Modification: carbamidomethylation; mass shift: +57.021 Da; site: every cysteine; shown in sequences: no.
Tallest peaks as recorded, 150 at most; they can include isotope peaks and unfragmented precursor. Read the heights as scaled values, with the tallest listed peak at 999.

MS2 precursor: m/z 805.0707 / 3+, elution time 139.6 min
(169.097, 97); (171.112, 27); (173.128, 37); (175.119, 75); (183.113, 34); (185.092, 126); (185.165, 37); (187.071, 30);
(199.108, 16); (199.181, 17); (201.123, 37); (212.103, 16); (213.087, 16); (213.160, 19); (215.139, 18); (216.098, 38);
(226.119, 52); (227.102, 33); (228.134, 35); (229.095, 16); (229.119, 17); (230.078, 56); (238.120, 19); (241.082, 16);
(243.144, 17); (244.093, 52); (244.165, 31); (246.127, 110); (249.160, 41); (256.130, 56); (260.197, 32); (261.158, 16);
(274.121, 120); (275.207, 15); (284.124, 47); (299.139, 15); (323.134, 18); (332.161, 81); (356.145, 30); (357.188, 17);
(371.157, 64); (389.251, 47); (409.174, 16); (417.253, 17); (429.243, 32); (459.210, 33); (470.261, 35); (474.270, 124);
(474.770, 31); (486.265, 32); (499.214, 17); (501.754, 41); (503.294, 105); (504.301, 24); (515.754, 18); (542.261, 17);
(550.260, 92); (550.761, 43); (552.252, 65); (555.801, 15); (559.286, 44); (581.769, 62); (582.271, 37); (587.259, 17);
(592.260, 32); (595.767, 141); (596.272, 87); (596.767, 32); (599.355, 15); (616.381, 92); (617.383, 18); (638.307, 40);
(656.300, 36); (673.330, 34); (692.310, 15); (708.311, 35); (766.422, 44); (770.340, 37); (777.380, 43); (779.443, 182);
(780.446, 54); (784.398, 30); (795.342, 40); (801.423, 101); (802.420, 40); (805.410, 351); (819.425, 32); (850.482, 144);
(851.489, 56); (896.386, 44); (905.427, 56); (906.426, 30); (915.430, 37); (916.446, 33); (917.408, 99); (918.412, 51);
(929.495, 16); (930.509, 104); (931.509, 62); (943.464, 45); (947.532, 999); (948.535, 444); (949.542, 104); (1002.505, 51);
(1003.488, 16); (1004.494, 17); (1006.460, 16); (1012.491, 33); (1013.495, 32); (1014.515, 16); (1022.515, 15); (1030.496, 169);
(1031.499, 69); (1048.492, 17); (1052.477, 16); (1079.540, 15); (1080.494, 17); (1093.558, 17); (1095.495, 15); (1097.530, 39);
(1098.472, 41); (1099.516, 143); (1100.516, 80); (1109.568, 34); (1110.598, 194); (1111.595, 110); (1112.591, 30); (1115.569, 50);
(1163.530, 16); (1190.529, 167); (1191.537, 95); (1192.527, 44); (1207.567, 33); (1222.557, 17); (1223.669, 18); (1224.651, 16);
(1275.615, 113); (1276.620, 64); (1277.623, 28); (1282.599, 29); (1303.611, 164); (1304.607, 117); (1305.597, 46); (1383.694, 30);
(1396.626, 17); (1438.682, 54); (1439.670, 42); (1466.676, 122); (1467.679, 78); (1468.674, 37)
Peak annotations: y2+ = 275.207; y3+ = 389.251; y4+ = 503.294; y5+ = 616.381; y6+ = 779.443; y7+ = 850.482; y8+ = 947.532; y8++ = 474.270; y9+ = 1110.598; y9++ = 555.801; y10+ = 1223.669; y17++ = 1079.540; b2+ = 185.092; b3+ = 256.130; b4+ = 371.157; b5+ = 499.214; b7+ = 770.340; b8+ = 917.408; b8++ = 459.210; b9+ = 1030.496; b9++ = 515.754; b10+ = 1190.529; b10++ = 595.767; b11+ = 1303.611; b12+ = 1466.676; y4-NH3+ = 486.265; y5-NH3+ = 599.355; y8-NH3+ = 930.509; b3-H2O+ = 238.120; b9-H2O+ = 1012.491; b10-NH3++ = 587.259; a3+ = 228.134; a9+ = 1002.505; a11+ = 1275.615; a12+ = 1438.682; int. PA = 169.097; int. AD = 187.071; int. DQ-CO = 216.098; int. NN = 229.095; int. NK = 243.144; int. DQ = 244.093; int. IC-CO = 246.127; int. FI = 261.158; int. IC = 274.121; int. PAD = 284.124; int. YPA = 332.161; int. NNK = 357.188; int. PAYLN = 559.286; int. PAYLNN = 673.330; y8++ iso1 = 474.770; y4+ iso1 = 504.301; b10++ iso1 = 596.272; y5+ iso1 = 617.383; y6+ iso1 = 780.446; y7+ iso1 = 851.489; b8+ iso1 = 918.412; y8-NH3+ iso1 = 931.509; y8+ iso1 = 948.535; y8+ iso2 = 949.542; b9-H2O+ iso1 = 1013.495; b9+ iso1 = 1031.499; y9+ iso1 = 1111.595; y9+ iso2 = 1112.591; b10+ iso1 = 1191.537; a11+ iso1 = 1276.620; a11+ iso2 = 1277.623; b11+ iso1 = 1304.607; b12+ iso1 = 1467.679; b12+ iso2 = 1468.674
Best match: SPADQDRFICIYPAYLNNKK
Match confidence: 99%
Modified residues: only the fixed ones; Calculated mass: 2412.1896 Da; Precursor error: +0.3 ppm; Share of listed intensity explained: 66%; Bonds covered: 16 of 19; Residues the ladder does not order: S1-P2, D6-R7

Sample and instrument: The material is from Homo sapiens. The proteins underwent trypsin digestion. These are HCD spectra.